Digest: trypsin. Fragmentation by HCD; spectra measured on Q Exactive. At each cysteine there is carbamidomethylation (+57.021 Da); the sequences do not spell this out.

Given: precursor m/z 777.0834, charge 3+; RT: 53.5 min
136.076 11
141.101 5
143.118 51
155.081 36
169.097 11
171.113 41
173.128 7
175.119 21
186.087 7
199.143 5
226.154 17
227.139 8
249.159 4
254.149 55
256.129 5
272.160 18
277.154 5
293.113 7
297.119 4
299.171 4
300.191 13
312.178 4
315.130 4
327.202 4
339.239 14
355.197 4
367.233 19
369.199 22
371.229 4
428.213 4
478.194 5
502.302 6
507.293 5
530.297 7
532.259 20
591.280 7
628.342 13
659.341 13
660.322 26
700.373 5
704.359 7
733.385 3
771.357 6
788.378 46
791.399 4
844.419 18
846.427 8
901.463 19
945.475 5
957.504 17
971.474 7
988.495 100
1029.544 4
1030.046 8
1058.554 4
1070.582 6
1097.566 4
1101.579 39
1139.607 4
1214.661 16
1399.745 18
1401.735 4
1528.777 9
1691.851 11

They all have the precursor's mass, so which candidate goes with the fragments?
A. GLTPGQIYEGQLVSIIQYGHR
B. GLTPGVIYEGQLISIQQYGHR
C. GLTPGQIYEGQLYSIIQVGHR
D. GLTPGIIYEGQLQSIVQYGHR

B, sequence GLTPGVIYEGQLISIQQYGHR. b and y ions matched: 8 for A, 18 for B, 6 for C and 8 for D.

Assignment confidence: near certain
Fragment matches:
| m/z | ion |
|---|---|
| 988.495 | y8 |
| 254.149 | b3-H2O |
| 143.118 | a2 |
| 788.378 | y6 |
| 171.113 | b2 |
| 1101.579 | y9 |
| 155.081 | internal-PG |
| 660.322 | y5 |
| 369.199 | y3 |
| 175.119 | y1 |
| 532.259 | y4 |
| 901.463 | y7 |
| 367.233 | internal-PGVI |
| 272.160 | b3 |
| 1399.745 | y12 |
| 1214.661 | y10 |
| 659.341 | internal-PGVIYE |
| 1691.851 | y14 |
| 136.076 | imm Y |
| 1528.777 | y13 |
| 1030.046 | y18^2 iso1 |
| 846.427 | y14^2 |
| 293.113 | internal-YE |
| 971.474 | y8-NH3 |
| 530.297 | internal-PGVIY |
| 186.087 | internal-GQ |
| 771.357 | y6-NH3 |
| 478.194 | internal-YEGQ |
| 507.293 | b6-H2O |
| 277.154 | internal-IY |
| 256.129 | internal-TPG |
| 700.373 | y12^2 |
| 312.178 | y2 |
| 297.119 | internal-EGQ-H2O |
| 1029.544 | y18^2 |
| 315.130 | internal-EGQ |
| 428.213 | internal-EGQL |
| 299.171 | internal-GQL |
| 249.159 | internal-IY-CO |
| 1097.566 | b11-H2O |
| 355.197 | internal-TPGV |